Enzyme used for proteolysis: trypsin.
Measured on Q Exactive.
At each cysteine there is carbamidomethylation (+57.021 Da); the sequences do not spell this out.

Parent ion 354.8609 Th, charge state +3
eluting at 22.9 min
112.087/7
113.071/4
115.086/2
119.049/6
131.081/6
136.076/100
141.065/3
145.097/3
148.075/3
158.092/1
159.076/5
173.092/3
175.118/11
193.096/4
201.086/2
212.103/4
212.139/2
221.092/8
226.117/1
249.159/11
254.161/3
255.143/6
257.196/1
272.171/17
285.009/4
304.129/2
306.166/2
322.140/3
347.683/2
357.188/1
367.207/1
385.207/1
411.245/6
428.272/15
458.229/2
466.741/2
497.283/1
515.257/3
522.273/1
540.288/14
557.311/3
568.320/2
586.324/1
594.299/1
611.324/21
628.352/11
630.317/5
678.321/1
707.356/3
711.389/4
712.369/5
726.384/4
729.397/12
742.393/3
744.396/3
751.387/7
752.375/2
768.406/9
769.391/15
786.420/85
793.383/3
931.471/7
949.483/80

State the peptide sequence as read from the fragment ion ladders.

Precursor (3+) at m/z 354.8609: neutral mass 1061.561 Da.

y series from the C-terminal end, starting value H2O + H+ (19.018):
y1 175.118: +156.100 = R
y2 272.171: +97.053 = P
y3 428.272: +156.101 = R
y4 557.311: +129.039 = E
y5 628.352: +71.041 = A
y6 729.397: +101.045 = T
y7 786.420: +57.023 = G
y8 949.483: +163.063 = Y
Last y -> MH+ (whole peptide): 113.09 = L/I

Matched peptide: IYGTAERPR. Calculated mass: 1061.562 Da. Note that the steps do not separate L from I.

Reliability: high
Peak labels: 112.087 [imm. R-17], 131.081 [GT-28 internal], 136.076 [imm. Y], 141.065 [GT-18 internal], 145.097 [TA-28 internal], 158.092 [y1-17], 159.076 [GT internal], 173.092 [TA internal], 175.118 [y1], 193.096 [YG-28 internal], 201.086 [AE internal], 221.092 [YG internal], 249.159 [a2], 254.161 [y2-18], 255.143 [y2-17], 272.171 [y2], 304.129 [YGT-18 internal], 306.166 [y5-17^2], 322.140 [YGT internal], 357.188 [AER internal], 411.245 [y3-17], 428.272 [y3], 540.288 [y4-17], 557.311 [y4], 611.324 [y5-17], 628.352 [y5], 711.389 [y6-18], 712.369 [y6-17], 729.397 [y6], 768.406 [y7-18], 769.391 [y7-17], 786.420 [y7], 931.471 [y8-18], 949.483 [y8]